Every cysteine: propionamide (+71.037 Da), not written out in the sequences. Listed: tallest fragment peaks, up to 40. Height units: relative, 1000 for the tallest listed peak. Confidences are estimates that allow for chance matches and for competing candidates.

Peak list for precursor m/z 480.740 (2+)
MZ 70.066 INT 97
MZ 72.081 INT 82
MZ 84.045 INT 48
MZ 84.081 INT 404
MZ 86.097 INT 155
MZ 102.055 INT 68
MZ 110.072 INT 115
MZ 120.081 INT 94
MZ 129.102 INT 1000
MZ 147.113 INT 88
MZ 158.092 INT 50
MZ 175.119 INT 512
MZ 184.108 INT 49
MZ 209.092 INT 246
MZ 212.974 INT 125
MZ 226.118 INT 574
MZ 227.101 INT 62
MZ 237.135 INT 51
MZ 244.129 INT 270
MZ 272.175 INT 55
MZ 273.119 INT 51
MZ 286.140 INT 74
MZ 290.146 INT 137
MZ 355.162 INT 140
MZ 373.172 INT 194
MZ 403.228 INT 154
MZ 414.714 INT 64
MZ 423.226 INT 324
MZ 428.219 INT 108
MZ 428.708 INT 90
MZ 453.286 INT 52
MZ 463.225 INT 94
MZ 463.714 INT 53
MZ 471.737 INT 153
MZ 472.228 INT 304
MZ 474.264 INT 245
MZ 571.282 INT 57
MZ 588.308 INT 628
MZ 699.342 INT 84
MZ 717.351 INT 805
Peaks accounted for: [(175.119, "y1"), (290.146, "y2"), (403.228, "y3"), (474.264, "y4"), (588.308, "y5"), (717.351, "y6"), (423.226, "y7 2+"), (244.129, "b2"), (373.172, "b3"), (158.092, "y1-NH3"), (273.119, "y2-NH3"), (571.282, "y5-NH3"), (699.342, "y6-H2O"), (414.714, "y7-NH3 2+"), (226.118, "b2-H2O"), (227.101, "b2-NH3"), (355.162, "b3-H2O"), (471.737, "precursor-H2O 2+"), (472.228, "precursor-NH3 2+"), (84.045, "E-H2O immonium"), (84.081, "K-NH3 immonium"), (86.097, "L/I immonium"), (102.055, "E immonium")]
Likeliest peptide: DKENALDR, probability 50% or DKENAIDR, probability 50%

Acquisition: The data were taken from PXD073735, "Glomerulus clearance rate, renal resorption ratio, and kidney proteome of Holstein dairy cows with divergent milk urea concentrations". Taxonomy: Bos taurus. Experimental condition: strain: German Holstein; material: kidney cortex and medulla; medium: total mixed ration, 15% crude protein. Proteolysis was carried out with trypsin. Run on Q Exactive HF.